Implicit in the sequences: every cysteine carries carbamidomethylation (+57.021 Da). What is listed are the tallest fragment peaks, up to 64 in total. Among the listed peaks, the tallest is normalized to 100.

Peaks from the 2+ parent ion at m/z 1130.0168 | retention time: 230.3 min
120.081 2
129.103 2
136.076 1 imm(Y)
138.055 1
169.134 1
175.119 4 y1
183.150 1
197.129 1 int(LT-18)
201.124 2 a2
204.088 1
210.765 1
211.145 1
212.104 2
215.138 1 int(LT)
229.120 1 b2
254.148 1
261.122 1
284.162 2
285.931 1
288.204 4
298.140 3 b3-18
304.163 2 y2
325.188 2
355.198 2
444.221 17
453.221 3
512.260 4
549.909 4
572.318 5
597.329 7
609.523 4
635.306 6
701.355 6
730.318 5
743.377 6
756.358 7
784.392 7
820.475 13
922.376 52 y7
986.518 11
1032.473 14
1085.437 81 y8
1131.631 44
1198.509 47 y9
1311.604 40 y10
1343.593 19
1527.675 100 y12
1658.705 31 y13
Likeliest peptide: EVSLTAMSELLYSCNQEER
P(correct): 99%
PTMs: only the fixed ones
Formula: C93H151N25O36S2
Calculated mass: 2258.0195 Da
Error: -0.2 ppm
Share of listed intensity explained: 64%
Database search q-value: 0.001
Precursor neutral mass: 2258.019 Da
Residues the ladder does not order: E1-V2, S3-A6, S8-E9, S13-E17

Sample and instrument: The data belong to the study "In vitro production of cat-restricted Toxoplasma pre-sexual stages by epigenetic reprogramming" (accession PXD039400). The study covers Homo sapiens and Toxoplasma gondii RH. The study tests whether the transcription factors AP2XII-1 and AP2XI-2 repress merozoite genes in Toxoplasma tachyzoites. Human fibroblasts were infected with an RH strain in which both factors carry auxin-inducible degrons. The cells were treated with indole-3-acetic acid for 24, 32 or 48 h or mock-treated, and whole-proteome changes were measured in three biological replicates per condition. Sample conditions: strain: RH AP2XII-1 mAID / AP2XI-2 mAID; material: infected human foreskin fibroblast cells; genotype: AP2XII-1 and AP2XI-2 conditional double knockdown (auxin-inducible degron); treatment: indole-3-acetic acid (AP2 depletion); time: 48 h; medium: DMEM with 10% fetal bovine serum. Digestion: trypsin. Acquired on Q Exactive HF.